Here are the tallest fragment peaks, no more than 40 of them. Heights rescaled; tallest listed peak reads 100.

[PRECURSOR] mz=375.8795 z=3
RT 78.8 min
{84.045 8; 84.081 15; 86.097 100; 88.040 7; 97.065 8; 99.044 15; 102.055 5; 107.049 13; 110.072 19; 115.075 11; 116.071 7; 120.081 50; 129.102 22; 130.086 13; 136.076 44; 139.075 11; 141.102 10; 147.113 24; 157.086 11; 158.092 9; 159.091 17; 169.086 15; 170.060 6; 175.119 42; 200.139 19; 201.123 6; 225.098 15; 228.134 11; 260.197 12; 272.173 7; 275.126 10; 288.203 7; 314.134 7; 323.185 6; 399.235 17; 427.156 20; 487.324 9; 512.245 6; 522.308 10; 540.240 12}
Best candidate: SHSDIVNLIK
Probability correct: 99%
Modifications: none
Source protein: Membrane-associated guanylate kinase, WW and PDZ domain-containing protein 1 (Magi1, Q6RHR9)
Position in protein: 1051-1060
Organism: Mus musculus
Neutral mass: 1124.617 Da
Order not fixed by the main ion series: S1-H2, N7-L8
Explained peaks:
ion	m/z
immonium K-NH3	84.08
immonium L/I	86.10
immonium D	88.04
immonium H	110.07
y1-H2O	129.10
y1-NH3	130.09
y1	147.11
b2	225.10
y2	260.20
y7+++	272.17
b4	427.16
y4	487.32
a5	512.25
b5	540.24

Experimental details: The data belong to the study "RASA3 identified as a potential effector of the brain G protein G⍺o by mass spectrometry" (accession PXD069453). This one is from Mus musculus. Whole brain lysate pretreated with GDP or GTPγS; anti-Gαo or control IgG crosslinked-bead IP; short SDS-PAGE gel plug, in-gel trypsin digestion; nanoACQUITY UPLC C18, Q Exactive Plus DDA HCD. Recorded for this sample: material: whole brain lysate immunoprecipitate; treatment: control IgG IP; extract: gel plug in-gel tryptic digest. The digestion used trypsin. These spectra were measured on Q Exactive Plus.